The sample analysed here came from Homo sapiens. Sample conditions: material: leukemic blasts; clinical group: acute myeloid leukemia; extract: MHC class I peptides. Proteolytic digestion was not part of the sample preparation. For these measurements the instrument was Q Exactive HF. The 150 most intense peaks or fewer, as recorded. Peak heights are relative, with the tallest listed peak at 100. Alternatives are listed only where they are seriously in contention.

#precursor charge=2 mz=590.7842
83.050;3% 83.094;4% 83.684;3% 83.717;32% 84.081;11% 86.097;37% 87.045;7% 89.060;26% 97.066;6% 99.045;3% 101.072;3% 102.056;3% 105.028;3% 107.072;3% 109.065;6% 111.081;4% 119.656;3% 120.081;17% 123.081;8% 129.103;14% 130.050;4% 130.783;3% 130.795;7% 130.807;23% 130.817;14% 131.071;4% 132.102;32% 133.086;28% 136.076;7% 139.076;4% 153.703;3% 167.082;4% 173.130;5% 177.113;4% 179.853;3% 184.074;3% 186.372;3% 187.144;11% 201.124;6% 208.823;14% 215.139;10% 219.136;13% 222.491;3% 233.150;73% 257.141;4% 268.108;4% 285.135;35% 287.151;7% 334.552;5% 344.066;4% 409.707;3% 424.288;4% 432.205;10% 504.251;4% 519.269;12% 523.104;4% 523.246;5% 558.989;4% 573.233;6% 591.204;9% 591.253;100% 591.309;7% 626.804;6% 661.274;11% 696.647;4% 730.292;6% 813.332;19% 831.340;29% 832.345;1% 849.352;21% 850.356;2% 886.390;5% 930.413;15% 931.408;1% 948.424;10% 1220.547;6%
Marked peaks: 86.097 [imm. L/I], 120.081 [imm. F], 132.102 [y1], 173.130 [int. TV-CO], 201.124 [int. TV], 215.139 [y2-H2O], 233.150 [y2], 257.141 [a2], 285.135 [b2], 432.205 [b3], 661.274 [b5], 730.292 [b6-H2O], 831.340 [b7-H2O], 832.345 [b7-H2O M+1], 849.352 [b7], 850.356 [b7 M+1], 930.413 [b8-H2O], 931.408 [b8-H2O M+1], 948.424 [b8]
Proposed peptide: FHFNDSTVTL (99%)
Mods: none | Matched intensity: 39% | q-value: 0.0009 | Protein match: Ubiquitin carboxyl-terminal hydrolase 3 (USP3, Q9Y6I4) | Observed mass: 1179.554 Da | Order not shown by the fragments: F1-H2, N4-D5, S6-T7